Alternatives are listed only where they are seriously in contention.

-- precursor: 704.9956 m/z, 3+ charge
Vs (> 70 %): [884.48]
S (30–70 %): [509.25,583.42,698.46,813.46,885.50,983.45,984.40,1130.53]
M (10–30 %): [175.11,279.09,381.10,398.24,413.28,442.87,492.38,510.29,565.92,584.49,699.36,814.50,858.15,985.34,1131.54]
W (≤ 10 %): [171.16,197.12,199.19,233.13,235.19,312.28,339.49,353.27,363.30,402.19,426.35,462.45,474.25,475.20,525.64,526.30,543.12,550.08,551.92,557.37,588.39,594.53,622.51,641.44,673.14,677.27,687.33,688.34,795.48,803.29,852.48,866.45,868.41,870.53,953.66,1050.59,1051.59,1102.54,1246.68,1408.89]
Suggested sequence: NEHQPVYDFVADDGITHR (very strong, 99%)
Modified residues: none | Calculated monoisotopic mass: 2111.9661 Da | Mass error: -0.5 ppm | Intensity explained: 67% | Bonds covered: 11 of 17 | Neutral mass: 2111.965 Da | Order not shown by the fragments: N1-H3, P5-Y7, D8-V10
Explained peaks: 175.11 y1 +R; 312.28 y2 +H; 413.28 y3 +T; 526.30 y4 +I; 583.42 y5 +G; 698.46 y6 +D; 813.46 y7 +D; 884.48 y8 +A; 442.87 y8++; 381.10 b3 +NEH; 509.25 b4 +Q; 868.41 b7 +PVY; 795.48 y7-H2O; 866.45 y8-H2O; 858.15 y15-H2O++; 687.33 b6-H2O; 492.38 y9++ or b8++; 565.92 y10++ or b9++; 983.45 b8 or y9; 1130.53 b9 or y10; 510.29 b4 isotope; 584.49 y5 isotope; 699.36 y6 isotope; 814.50 y7 isotope; 885.50 y8 isotope

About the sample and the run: Sample conditions: organism: enrichment culture (Acetobacterium wieringae and Comamonas sp.); material: cells; medium: H2/bicarbonate minimal medium; treatment: isoprene; time: 10 days. The enzyme used for digestion was trypsin. The instrument in this experiment was Orbitrap Fusion Lumos; ions were fragmented by HCD. Low-resolution MS/MS; allow 0.5 m/z on fragment masses.